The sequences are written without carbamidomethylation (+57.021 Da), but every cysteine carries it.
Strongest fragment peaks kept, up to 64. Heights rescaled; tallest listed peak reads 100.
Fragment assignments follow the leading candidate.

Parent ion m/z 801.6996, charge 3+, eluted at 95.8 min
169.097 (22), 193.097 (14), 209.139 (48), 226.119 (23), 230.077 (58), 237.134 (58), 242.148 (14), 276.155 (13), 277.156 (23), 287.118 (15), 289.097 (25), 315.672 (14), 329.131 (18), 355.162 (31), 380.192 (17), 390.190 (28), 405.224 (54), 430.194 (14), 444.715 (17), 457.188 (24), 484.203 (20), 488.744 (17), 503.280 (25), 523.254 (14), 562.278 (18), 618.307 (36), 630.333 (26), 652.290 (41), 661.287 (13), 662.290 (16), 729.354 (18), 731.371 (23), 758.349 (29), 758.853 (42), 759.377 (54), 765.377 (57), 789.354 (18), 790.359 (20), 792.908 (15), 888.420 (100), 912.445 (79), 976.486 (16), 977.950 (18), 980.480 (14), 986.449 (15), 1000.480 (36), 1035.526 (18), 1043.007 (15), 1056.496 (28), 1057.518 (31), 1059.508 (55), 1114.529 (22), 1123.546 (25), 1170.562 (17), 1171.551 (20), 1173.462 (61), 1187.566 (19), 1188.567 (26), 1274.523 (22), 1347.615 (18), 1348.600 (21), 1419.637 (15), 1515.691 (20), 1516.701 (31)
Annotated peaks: 276.155 (y2+ +EK); 503.280 (y4+ +LN); 618.307 (y5+ +D); 765.377 (y6+ +F); 912.445 (y7+ +F); 1059.508 (y8+ +F); 1187.566 (y9+ +Q); 1347.615 (y10+ +C); 1515.691 (y12+ +PA); 758.349 (y12++); 237.134 (b2+ +HV); 405.224 (b4+ +PA); 630.333 (b6+ +PQ); 315.672 (b6++); 759.377 (b7+ +E); 380.192 (b7++); 888.420 (b8+ +E); 444.715 (b8++); 209.139 (a2+); 169.097 (int PA); 226.119 (int PQ); 289.097 (int CQ); 355.162 (int PQE); 457.188 (int PACQ); 484.203 (int PQEE); 523.254 (int FFDL); 652.290 (int PAPQEE); 758.853 (y12++ iso1); 1188.567 (y9+ iso1); 1516.701 (y12+ iso1)
Sequence: HVPAPQEEPACQFFFDLNEK - 90%
Calculated mass: 2402.1001 Da
Explained intensity: 58%
Cleavages seen: 13 of 19
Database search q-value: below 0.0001

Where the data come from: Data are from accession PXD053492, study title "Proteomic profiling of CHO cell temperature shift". The analysed material came from Cricetulus griseus. Conditions of this sample: strain: CHO-K1 (monoclonal antibody producing); material: cells; medium: SFM-II; treatment: temperature shift to 31 °C. Proteolytic enzyme: trypsin. Instrument: Orbitrap Eclipse, HCD.